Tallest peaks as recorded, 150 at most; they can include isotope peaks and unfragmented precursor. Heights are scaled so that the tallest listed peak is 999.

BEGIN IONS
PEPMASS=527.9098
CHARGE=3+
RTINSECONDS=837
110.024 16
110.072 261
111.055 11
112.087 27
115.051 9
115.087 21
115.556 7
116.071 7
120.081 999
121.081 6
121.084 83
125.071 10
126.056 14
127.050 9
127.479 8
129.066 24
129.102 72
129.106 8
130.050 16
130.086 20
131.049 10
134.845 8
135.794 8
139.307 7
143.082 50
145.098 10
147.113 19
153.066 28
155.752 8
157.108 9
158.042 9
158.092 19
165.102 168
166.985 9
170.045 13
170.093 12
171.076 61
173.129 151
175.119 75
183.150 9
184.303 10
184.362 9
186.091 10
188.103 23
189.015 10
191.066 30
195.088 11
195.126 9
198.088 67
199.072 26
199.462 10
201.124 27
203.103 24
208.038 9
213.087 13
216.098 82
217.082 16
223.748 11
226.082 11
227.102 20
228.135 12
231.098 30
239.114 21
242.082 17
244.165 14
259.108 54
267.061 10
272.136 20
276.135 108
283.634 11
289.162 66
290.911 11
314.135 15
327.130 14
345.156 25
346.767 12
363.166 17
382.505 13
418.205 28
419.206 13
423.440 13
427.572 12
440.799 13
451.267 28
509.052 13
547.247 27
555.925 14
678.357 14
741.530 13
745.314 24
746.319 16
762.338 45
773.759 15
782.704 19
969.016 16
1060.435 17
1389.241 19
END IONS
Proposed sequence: FQSINTENTEENR
Est. probability: 0.99
Alternative assignments: none
Modifications: none | Calculated mass: 1580.7067 Da | Mass error: +0.6 ppm | Intensity explained: 58% | Measured neutral mass: 1580.708 Da | Residues whose order the peaks leave open: F1-Q2, I4-E7, N8-T9
Peak labels: 120.081 imm(F), 173.129 internal SI-28, 276.135 b2, 121.084 imm(F) iso1, 216.098 internal QS, 175.119 y1, 198.088 internal QS-18, 289.162 y2, 259.108 b2-17, 762.338 y6, 231.098 internal TE, 418.205 y3, 547.247 y4, 112.087 imm(R-17), 201.124 internal SI, 345.156 b3-18, 745.314 y6-17, 203.103 internal TE-28, 188.103 internal QS-28, 272.136 y2-17, 158.092 y1-17, 363.166 b3, 746.319 y6-17 iso1, 213.087 internal TE-18, 419.206 y3 iso1, 228.135 internal IN, 157.108 y1-18

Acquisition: Conditions of this sample: organism: Vibrio anguillarum. Protease: trypsin. The measurements used Q Exactive as the mass spectrometer and HCD for fragmentation.